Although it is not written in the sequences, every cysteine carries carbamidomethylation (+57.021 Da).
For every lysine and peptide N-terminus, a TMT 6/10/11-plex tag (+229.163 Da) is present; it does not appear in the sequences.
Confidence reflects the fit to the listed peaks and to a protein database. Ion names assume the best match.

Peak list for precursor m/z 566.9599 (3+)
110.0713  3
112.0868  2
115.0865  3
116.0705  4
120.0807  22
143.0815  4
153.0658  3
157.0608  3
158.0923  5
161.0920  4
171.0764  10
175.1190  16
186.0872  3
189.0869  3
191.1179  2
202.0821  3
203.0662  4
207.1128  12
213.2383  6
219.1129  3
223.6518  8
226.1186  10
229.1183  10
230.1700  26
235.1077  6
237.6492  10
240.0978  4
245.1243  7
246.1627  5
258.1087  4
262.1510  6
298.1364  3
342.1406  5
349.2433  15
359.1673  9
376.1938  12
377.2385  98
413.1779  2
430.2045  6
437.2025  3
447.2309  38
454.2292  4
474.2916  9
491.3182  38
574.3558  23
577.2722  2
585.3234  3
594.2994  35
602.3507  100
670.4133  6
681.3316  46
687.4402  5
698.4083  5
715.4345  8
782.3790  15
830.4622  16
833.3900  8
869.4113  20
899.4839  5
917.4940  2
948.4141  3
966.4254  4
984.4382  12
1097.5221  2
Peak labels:
mz,ion
175.1190,y1 +R
262.1510,y2 +S
376.1938,y3 +N
447.2309,y4 +A
594.2994,y5 +F
681.3316,y6 +S
782.3790,y7 +T
869.4113,y8 +S
984.4382,y9 +D
1097.5221,y10 +L
377.2385,b1 +F
474.2916,b2 +P
602.3507,b3 +Q
715.4345,b4 +L
830.4622,b5 +D
917.4940,b6 +S
158.0923,y1-NH3
245.1243,y2-NH3
359.1673,y3-NH3
430.2045,y4-NH3
577.2722,y5-NH3
966.4254,y9-H2O
585.3234,b3-NH3
698.4083,b4-NH3
899.4839,b6-H2O
349.2433,a1
574.3558,a3
687.4402,a4
161.0920,int. ST-CO
171.0764,int. ST-H2O
186.0872,int. AN
189.0869,int. ST
191.1179,int. FA-CO
202.0821,int. NS
203.0662,int. DS
207.1128,int. SF-CO
219.1129,int. FA
226.1186,int. PQ
229.1183,int. LD
235.1077,int. SF
454.2292,int. PQLD
112.0868,imm. R-NH3
120.0807,imm. F
230.1700,tag ion
Likeliest peptide: FPQLDSTSFANSR
Conf.: 0.99
PTMs: only the fixed ones
Elemental formula: C72[13C]4H116N19[15N]O24
Monoisotopic mass: 1697.8576 Da
Mass error: +0.2 ppm
Explained intensity: 84%
Backbone bonds with an ion: 12 of 12
Observed mass: 1697.858 Da

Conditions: The sample is from Homo sapiens. Experimental condition: material: esophageal biopsy; multiplexed: Barrett's esophagus, paired adjacent normal and non-Barrett's control biopsies. The peptides result from digestion with trypsin. The mass spectrometer used for acquisition was Q Exactive HF-X. Charge deconvolution was applied to those fragments whose charge was readable.